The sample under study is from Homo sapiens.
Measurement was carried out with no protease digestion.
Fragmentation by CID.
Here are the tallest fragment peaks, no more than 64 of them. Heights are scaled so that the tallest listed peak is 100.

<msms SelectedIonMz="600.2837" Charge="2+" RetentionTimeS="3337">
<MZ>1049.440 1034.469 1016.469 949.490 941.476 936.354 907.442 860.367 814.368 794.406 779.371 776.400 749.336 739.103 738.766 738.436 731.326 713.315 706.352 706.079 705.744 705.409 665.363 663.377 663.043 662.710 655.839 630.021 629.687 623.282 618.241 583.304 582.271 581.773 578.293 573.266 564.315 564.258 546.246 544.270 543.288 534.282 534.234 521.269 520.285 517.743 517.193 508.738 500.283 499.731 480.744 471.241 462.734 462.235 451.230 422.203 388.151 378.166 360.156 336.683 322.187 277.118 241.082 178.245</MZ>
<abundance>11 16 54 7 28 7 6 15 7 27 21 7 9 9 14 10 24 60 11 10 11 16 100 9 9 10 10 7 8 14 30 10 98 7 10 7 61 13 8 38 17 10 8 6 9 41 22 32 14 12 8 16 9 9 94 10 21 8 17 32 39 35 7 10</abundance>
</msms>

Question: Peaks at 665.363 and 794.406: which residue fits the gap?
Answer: Observed difference: 129.043. Matching residue: glutamate (E). Residue mass: 129.043.

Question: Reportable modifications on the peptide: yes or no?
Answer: No modification to report.

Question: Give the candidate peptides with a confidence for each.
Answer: EEFETIERF
Probability correct: 0.99
Also possible: none found

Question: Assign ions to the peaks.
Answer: 665.363 [y5], 451.230 [y3], 564.315 [y4], 1016.469 [b8-H2O], 517.743 [b8²⁺], 322.187 [y2], 277.118 [internal EF], 508.738 [b8-H2O²⁺], 618.241 [b5-H2O], 941.476 [y7], 794.406 [y6], 731.326 [b6-H2O], 517.193 [b4-H2O], 388.151 [b3-H2O], 471.241 [y7²⁺], 860.367 [b7-H2O], 500.283 [internal TIER], 749.336 [b6], 462.734 [y7-H2O²⁺ iso1], 462.235 [y7-H2O²⁺], 378.166 [a3], 241.082 [b2-H2O], 776.400 [y6-H2O]

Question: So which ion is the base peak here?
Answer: At m/z 665.363: y5, corresponding to the last 5 residues (TIERF), charge 1+.

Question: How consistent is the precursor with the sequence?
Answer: m/z calculated: 600.2826. Resulting error: +1.9 ppm.